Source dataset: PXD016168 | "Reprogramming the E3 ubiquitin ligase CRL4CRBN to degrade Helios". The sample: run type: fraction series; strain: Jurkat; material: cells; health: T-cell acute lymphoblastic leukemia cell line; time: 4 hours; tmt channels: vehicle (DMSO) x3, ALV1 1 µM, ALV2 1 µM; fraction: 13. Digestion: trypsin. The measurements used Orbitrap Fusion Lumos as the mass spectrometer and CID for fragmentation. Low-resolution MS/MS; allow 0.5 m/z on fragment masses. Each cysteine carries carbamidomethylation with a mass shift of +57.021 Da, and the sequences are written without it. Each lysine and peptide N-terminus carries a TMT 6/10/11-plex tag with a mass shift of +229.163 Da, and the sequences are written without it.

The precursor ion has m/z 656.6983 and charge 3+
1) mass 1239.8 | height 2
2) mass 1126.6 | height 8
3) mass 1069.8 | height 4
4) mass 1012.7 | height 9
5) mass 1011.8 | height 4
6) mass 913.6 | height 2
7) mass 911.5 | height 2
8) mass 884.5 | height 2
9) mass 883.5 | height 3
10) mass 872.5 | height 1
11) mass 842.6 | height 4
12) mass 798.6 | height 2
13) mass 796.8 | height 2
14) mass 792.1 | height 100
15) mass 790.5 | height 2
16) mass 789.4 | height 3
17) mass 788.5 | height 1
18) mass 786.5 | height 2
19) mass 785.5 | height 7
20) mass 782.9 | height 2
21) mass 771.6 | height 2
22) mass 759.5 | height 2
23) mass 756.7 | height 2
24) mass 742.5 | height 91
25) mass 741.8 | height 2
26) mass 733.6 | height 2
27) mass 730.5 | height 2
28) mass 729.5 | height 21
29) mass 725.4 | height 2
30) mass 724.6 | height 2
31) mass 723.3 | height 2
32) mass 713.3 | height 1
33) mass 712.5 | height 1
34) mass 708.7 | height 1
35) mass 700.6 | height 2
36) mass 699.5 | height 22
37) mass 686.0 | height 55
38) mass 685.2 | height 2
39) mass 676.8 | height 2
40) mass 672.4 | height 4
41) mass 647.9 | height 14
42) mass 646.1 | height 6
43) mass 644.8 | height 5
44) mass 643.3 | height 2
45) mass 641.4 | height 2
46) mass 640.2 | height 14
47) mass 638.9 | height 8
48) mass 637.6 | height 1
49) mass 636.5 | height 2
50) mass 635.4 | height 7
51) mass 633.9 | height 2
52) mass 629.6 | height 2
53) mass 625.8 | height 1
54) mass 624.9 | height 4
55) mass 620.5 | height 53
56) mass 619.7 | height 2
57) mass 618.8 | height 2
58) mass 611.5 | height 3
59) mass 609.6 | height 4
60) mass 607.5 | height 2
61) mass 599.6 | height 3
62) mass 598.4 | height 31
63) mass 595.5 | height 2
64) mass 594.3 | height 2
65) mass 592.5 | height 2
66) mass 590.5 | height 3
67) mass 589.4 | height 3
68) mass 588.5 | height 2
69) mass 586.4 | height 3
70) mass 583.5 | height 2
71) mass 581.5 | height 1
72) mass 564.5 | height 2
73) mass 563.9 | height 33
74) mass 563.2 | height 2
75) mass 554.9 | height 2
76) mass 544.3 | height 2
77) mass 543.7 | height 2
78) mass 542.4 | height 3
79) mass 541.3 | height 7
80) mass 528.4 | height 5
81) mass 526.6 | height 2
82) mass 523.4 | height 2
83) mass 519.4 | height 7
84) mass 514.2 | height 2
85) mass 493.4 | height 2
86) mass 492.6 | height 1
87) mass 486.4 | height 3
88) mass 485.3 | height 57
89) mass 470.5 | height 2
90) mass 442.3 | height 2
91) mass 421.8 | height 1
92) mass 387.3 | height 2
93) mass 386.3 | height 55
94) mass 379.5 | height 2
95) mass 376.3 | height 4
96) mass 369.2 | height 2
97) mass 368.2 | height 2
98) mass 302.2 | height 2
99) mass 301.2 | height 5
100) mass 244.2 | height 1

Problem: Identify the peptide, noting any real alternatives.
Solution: VQELPDSGALMLVPNR - 0.99

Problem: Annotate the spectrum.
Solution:
792.1,b13++
742.5,b12++
485.3,y4
686.0,b11++
386.3,y3
620.5,b10++
563.9,b9++
598.4,y5
699.5,b4
729.5,y6
1126.6,b9
519.4,b8-H2O++
635.4,y12++
528.4,b8++
842.6,y7
486.4,y4 isotope
599.6,y5 isotope
586.4,b3
387.3,y3 isotope
756.7,y14++
730.5,y6 isotope
1239.8,b10
700.6,b4 isotope